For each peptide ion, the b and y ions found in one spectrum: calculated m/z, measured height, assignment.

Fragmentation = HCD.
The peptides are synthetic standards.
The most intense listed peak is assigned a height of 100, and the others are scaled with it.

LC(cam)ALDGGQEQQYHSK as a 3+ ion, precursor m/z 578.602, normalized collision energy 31
147.113|17 y1
234.145|70 y2
274.122|100 b2
345.159|81 b3
371.204|72 y3
395.696|2 y6^2
458.243|8 b4
524.246|6 y8^2
534.267|50 y4
552.757|14 y9^2
573.270|20 b5
581.268|64 y10^2
638.781|76 y11^2
662.326|43 y5
687.313|14 b7
695.323|50 y12^2
730.842|77 y13^2
790.384|43 y6
794.346|2 b14^2
810.857|30 y14^2
815.372|5 b8
919.427|53 y7
1047.485|8 y8
1104.507|11 y9
1161.528|34 y10
1276.555|42 y11
1389.639|7 y12

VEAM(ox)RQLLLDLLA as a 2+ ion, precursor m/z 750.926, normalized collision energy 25
203.139|8 y2
229.118|5 b2
316.223|2 y3
422.721|2 b7^2
431.250|1 y4
479.263|10 b8^2
535.805|9 b9^2
593.318|100 b10^2
649.860|30 b11^2
706.403|4 b12^2
844.435|4 b7
957.519|7 b8
1070.603|7 b9
1185.630|10 b10
1298.714|8 b11

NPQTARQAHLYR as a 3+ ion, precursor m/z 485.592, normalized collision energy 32
175.119|8 y1
212.103|2 b2
294.666|6 y4^2
330.185|2 y5^2
338.182|7 y2
340.162|2 b3
451.266|17 y3
472.265|5 y7^2
507.783|18 y8^2
558.307|100 y9^2
588.325|13 y4
622.336|66 y10^2
659.362|4 y5
670.863|25 y11^2
787.421|3 y6

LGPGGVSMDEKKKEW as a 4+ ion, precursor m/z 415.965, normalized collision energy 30
171.113|6 b2
205.097|13 y1
325.187|5 b4
334.140|1 y2
359.716|5 y5^2
382.208|64 b5
394.194|7 y9^3
424.237|12 y6^2
462.235|7 y3
481.277|6 b6
481.751|36 y7^2
497.582|15 y13^3
516.589|1 y14^3
547.271|33 y8^2
590.330|10 y4
590.787|100 y9^2
640.321|3 y10^2
668.832|3 y11^2
697.343|16 y12^2
718.425|6 y5
847.467|5 y6
962.494|8 y7

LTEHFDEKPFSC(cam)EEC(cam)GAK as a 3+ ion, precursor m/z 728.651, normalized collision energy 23
147.113|6 y1
215.139|8 b2
481.241|24 b4
549.267|7 b9^2
592.739|100 y10^2
622.801|19 b10^2
628.309|33 b5
656.787|9 y11^2
721.308|76 y12^2
743.336|38 b6
778.821|24 y13^2
852.356|63 y14^2
872.378|23 b7
920.885|47 y15^2
940.350|36 y8
985.406|27 y16^2
1000.473|42 b8
1019.419|20 b17^2
1087.418|9 y9
1184.471|28 y10

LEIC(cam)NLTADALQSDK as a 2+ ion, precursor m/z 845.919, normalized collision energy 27
147.113|4 y1
243.134|81 b2
262.140|6 y2
349.172|27 y3
356.218|20 b3
477.230|19 y4
516.249|8 b4
590.314|12 y5
630.292|16 b5
661.352|18 y6
668.314|17 y12^2
724.856|20 y13^2
743.376|14 b6
776.378|25 y7
789.377|1 y14^2
844.423|3 b7
847.416|44 y8
915.460|2 b8
948.463|100 y9
1030.487|2 b9
1061.547|24 y10
1101.525|2 b10
1175.590|38 y11
1214.609|2 b11
1335.621|34 y12
1448.705|12 y13

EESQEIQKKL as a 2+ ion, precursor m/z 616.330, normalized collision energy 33
132.102|10 y1
259.092|60 b2
260.197|95 y2
388.292|76 y3
443.771|8 y7^2
474.183|13 b4
487.287|79 y8^2
516.350|54 y4
550.783|41 b9^2
551.809|23 y9^2
603.226|24 b5
629.434|50 y5
716.310|9 b6
758.477|63 y6
844.368|4 b7
886.536|21 y7
972.463|4 b8
973.568|100 y8
1100.558|4 b9
1102.610|6 y9

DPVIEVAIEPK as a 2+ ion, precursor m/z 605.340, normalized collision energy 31
147.113|19 y1
213.087|100 b2
244.166|73 y2
312.155|84 b3
373.208|11 y3
425.239|14 b4
486.292|9 y4
499.300|1 y9^2
554.282|20 b5
557.329|22 y5
653.350|9 b6
656.398|27 y6
724.388|14 b7
785.440|55 y7
837.472|5 b8
898.524|46 y8
966.514|5 b9
997.593|28 y9

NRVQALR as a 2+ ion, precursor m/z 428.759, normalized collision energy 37
175.119|100 y1
271.151|9 b2
288.203|7 y2
359.240|11 y3
487.299|28 y4
498.278|13 b4
569.315|31 b5
586.367|35 y5
682.399|12 b6